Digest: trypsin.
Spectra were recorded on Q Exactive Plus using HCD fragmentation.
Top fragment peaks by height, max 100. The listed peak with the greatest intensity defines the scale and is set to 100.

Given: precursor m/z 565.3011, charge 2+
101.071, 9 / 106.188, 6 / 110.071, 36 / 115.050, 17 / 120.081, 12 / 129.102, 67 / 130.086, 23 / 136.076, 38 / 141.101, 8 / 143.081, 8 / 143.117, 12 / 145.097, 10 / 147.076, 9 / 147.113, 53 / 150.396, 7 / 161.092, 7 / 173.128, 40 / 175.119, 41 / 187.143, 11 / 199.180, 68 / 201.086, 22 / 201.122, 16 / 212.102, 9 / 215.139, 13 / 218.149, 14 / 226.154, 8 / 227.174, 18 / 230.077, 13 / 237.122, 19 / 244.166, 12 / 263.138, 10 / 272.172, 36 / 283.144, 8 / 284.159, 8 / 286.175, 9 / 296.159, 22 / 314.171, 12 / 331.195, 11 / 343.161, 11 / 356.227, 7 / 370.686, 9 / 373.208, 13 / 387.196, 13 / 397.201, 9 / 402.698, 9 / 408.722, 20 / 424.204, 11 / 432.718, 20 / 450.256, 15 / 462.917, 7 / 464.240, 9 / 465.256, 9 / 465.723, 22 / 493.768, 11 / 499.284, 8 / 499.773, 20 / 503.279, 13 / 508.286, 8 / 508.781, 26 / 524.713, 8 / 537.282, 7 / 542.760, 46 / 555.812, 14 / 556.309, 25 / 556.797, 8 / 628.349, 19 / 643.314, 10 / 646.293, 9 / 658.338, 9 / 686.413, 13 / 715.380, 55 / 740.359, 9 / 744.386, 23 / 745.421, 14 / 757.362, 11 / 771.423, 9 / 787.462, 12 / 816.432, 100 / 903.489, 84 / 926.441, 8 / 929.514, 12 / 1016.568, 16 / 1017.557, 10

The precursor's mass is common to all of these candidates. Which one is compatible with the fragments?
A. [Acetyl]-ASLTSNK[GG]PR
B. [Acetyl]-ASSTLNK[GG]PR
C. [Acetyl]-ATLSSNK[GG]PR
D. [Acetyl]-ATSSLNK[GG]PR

Answer: A ([Acetyl]-ASLTSNK[GG]PR).

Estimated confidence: confident
Ions assigned: y(1) = 175.119, b(2) = 201.086, y(2) = 272.172, a(3) = 286.175, b(3)-H2O = 296.159, b(3) = 314.171, b(4)-H2O = 397.201, y(6)++ = 408.722, y(7)++ = 465.256, y(8)-H2O++ = 499.773, y(8)++ = 508.781, precursor-NH3++ = 556.797, y(4) = 628.349, y(5) = 715.380, y(6) = 816.432, y(7) = 929.514, y(8) = 1016.568